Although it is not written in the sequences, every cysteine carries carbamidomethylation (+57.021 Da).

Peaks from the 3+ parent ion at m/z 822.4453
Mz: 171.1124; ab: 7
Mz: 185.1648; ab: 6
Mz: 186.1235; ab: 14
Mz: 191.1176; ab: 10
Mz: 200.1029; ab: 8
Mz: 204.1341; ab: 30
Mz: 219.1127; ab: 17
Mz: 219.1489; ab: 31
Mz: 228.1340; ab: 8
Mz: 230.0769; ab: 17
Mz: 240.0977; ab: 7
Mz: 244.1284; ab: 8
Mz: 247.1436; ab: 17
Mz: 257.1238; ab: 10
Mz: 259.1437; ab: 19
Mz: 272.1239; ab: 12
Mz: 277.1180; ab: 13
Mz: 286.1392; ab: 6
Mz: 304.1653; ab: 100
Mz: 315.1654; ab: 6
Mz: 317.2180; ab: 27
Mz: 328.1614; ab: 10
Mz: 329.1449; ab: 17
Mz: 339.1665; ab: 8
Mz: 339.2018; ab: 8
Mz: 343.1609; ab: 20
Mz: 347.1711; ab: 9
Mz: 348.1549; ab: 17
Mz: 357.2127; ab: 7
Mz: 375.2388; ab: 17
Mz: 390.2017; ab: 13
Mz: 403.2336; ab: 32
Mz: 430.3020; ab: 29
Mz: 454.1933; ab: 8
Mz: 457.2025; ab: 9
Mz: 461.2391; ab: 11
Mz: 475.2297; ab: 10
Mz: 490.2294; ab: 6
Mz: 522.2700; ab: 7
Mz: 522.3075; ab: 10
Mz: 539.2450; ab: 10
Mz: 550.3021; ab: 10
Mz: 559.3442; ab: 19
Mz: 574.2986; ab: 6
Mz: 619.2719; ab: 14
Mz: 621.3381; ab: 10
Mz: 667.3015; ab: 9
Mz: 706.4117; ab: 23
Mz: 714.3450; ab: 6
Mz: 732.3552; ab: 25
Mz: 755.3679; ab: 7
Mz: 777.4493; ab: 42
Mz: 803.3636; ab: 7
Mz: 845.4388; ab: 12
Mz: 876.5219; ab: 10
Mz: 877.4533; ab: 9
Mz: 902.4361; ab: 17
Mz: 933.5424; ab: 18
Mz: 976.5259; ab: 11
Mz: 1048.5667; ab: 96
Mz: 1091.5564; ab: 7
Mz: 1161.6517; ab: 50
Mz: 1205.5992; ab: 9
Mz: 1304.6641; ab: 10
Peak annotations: 204.1341 y2 +GK, 317.2180 y3 +L, 430.3020 y4 +L, 559.3442 y5 +E, 706.4117 y6 +F, 777.4493 y7 +A, 876.5219 y8 +V, 933.5424 y9 +G, 1048.5667 y10 +D, 1161.6517 y11 +L, 304.1653 b3 +GVF, 403.2336 b4 +V, 550.3021 b5 +F, 621.3381 b6 +A, 877.4533 b8 +QQ, 976.5259 b9 +V, 1091.5564 b10 +D, 1205.5992 b11 +N, 1304.6641 b12 +V, 186.1235 y2-H2O, 375.2388 a4, 522.3075 a5, 171.1124 internal VA, 191.1176 internal FA-CO, 200.1029 internal AQ, 219.1127 internal FA, 219.1489 internal VF-CO, 228.1340 internal QV, 230.0769 internal DN, 247.1436 internal VF, 257.1238 internal QQ, 272.1239 internal DGV, 277.1180 internal FE, 286.1392 internal LDG, 328.1614 internal AQQ, 329.1449 internal VDN, 343.1609 internal QVD, 347.1711 internal FAQ, 348.1549 internal AFE, 390.2017 internal FEL, 457.2025 internal QVDN, 461.2391 internal AFEL, 475.2297 internal FAQQ
Rank 1: GVFVFAQQVDNVLDGVAFELLGK - secure
Modified residues: none
Elemental formula: C115H177N27O33
Calculated monoisotopic mass: 2464.3002 Da
Precursor error: +5.6 ppm
Explained intensity: 81%
Backbone bonds with an ion: 18 of 22
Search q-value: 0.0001
From protein: Caffeyl-CoA reductase-Etf complex subunit CarE (etfA, C7G573)
Organism: Roseburia intestinalis

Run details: The sample is from Roseburia intestinalis L1-82. The sample: strain: L1-82; genome: PRJNA30005; medium: YCFA with 0.5% glucose; time: mid-exponential phase. The peptides come from proteins digested with trypsin. Measured on Q Exactive (HCD).